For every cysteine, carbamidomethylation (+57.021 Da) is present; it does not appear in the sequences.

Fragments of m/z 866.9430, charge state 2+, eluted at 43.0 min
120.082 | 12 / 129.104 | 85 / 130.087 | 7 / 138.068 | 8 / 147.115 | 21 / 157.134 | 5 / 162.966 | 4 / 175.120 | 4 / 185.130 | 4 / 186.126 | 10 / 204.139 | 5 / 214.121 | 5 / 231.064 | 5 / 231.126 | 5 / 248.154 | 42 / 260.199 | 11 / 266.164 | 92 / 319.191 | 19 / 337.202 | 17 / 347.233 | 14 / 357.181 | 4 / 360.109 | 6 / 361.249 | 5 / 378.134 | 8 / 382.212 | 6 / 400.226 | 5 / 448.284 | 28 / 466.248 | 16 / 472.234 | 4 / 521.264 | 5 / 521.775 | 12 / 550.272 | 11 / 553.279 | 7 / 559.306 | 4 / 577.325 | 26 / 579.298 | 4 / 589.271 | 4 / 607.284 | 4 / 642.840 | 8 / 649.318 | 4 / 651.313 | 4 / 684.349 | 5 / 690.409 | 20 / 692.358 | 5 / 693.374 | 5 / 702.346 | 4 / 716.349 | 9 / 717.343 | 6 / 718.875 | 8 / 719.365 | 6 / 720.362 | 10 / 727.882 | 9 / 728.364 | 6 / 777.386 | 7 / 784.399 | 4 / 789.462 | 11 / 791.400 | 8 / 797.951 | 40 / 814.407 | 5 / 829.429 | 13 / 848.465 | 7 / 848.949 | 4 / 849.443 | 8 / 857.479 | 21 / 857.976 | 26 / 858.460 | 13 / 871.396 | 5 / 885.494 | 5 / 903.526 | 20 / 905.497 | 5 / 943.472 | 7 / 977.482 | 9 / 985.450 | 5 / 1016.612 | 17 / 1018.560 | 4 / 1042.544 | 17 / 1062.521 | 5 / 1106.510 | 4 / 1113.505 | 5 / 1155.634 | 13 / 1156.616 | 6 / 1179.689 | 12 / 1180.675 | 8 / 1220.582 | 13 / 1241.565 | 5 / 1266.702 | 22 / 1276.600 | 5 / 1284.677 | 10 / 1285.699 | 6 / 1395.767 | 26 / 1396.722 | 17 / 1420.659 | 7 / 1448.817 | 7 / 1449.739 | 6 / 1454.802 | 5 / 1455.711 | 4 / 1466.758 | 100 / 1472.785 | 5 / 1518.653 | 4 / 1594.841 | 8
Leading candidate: ALQSINEWAAQTTDGK
Conf.: highly likely, 90%
PTMs: none; Monoisotopic mass: 1731.8428 Da; Precursor mass error: +16.5 ppm; Share of listed intensity explained: 19%; Source protein: Serpin H1 (SERPINH1, P50454); Species: Homo sapiens; Neutral mass: 1731.871 Da; Order not fixed by the main ion series: A1-L2, Q3-S4, T12-D14
Interpreted peaks:
y1-18	129.10
y1	147.12
b13-18	1396.72
y11	1220.58
y7	720.36
y2-18	186.13
y9	977.48
y8	791.40
y1-17	130.09
b4-18	382.21
a2	157.13
b4	400.23
y5	521.26
y2	204.14
y6	649.32
b2	185.13
y10	1106.51
y7-18	702.35

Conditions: organism=Homo sapiens. The sample: strain: HK-2; material: cells; treatment: sodium oxalate. Proteolytic enzyme: trypsin. Instrument: Q Exactive, HCD.